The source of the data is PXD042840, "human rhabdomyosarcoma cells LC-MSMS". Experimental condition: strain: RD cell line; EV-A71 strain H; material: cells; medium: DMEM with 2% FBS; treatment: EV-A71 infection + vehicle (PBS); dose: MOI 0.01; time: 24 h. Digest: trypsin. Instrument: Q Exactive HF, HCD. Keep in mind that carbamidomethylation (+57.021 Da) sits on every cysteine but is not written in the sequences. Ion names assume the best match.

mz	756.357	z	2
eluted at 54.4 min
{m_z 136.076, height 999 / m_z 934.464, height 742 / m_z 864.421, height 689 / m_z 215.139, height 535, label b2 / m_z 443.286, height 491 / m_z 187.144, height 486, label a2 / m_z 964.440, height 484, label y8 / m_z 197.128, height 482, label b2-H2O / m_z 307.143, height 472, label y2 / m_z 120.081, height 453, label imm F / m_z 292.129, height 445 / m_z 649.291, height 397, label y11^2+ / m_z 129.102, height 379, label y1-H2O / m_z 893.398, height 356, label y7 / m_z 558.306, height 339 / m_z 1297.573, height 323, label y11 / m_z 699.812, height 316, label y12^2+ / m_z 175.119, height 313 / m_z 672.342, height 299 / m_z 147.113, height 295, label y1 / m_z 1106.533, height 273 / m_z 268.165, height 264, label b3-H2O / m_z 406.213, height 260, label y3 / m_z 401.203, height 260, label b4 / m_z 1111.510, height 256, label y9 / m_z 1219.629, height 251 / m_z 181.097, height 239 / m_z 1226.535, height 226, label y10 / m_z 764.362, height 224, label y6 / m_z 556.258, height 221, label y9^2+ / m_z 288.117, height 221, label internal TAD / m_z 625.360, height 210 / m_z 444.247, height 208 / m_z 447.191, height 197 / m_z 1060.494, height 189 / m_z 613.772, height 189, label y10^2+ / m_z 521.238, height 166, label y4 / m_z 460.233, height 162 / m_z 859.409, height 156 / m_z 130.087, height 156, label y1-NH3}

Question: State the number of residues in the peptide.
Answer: 13 amino acid residues.

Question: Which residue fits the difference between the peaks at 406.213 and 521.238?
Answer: Difference 115.025, in line with aspartate (D) (residue mass 115.027).

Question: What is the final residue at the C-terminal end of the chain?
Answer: K, that is, lysine.

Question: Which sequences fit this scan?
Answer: LTADFAEDKDVCK
Assignment confidence: very strong
Also possible: none found

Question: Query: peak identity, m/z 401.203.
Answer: The peak at m/z 401.203 is b4: the first 4 residues (LTAD), charge 1+.

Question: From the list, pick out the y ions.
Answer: y1, y2, y3, y4, y6, y7, y8, y9, y10, y11 and y12.